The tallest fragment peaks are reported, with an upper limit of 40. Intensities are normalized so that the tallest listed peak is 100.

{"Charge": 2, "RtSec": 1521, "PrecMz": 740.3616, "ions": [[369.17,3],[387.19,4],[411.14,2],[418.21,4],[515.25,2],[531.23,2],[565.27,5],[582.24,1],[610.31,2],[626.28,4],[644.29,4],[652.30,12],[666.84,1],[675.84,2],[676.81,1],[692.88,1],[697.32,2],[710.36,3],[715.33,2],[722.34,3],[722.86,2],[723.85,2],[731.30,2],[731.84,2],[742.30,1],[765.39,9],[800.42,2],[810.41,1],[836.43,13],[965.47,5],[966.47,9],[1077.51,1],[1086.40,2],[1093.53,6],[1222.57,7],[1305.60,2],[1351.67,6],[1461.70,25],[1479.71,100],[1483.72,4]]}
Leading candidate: EKEQEAISFQDR [firm, 99%]
Mods: none
Calculated mass: 1478.7001 Da
Bond coverage: 9 of 11
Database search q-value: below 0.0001
Organism: Homo sapiens
Observed mass: 1478.709 Da
Annotated peaks:
369.17 b3-H2O
387.19 b3
515.25 b4
565.27 y4
626.28 b5-H2O
644.29 b5
652.30 y5
675.84 y11++
715.33 b6
765.39 y6
810.41 b7-H2O
836.43 y7
965.47 y8
1093.53 y9
1222.57 y10
1305.60 b11
1479.71 precursor

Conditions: Source species: Homo sapiens. Experimental condition: material: cerebral cortex; clinical group: chronic traumatic encephalopathy; extract: sarkosyl-insoluble fraction. Digestion protease: trypsin. Mass spectrometer used: timsTOF Pro.